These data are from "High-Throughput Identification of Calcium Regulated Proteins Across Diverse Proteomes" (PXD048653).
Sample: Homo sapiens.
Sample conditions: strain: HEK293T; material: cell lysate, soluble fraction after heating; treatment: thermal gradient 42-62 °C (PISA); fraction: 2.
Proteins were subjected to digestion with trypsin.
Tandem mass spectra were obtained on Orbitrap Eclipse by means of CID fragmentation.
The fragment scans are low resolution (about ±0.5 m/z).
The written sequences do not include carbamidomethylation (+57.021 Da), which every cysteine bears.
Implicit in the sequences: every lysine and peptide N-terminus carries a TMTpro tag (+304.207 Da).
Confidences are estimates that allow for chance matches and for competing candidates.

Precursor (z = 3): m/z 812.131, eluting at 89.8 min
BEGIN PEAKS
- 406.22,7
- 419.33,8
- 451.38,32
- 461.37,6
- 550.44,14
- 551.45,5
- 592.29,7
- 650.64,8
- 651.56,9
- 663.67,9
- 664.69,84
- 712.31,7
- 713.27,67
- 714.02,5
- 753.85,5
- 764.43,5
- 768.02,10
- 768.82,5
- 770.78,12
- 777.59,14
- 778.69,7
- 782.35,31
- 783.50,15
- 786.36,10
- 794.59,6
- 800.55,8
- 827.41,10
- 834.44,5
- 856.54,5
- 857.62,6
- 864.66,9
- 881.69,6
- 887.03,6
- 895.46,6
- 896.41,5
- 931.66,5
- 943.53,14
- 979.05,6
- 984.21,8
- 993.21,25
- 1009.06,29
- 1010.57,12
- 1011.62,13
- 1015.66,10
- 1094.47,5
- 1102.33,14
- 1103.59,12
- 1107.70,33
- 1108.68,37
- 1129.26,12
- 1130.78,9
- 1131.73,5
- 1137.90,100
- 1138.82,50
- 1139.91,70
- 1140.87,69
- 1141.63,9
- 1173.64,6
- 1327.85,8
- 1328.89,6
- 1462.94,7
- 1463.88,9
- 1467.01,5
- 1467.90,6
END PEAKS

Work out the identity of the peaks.
451.38 = y1 | 550.44 = y2 | 881.69 = y4 | 1010.57 = y5 | 1107.70 = y6 | 770.78 = y7 2+ | 827.41 = y8 2+ | 406.22 = b1 | 782.35 = b4 | 895.46 = b5 | 1327.85 = b6 | 664.69 = b6 2+ | 713.27 = b7 2+ | 777.59 = b8 2+ | 764.43 = b4-H2O | 551.45 = y2 13C | 783.50 = b4 13C | 1328.89 = b6 13C

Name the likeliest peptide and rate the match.
TCTDIKPEW(diox)LVK
How sure: good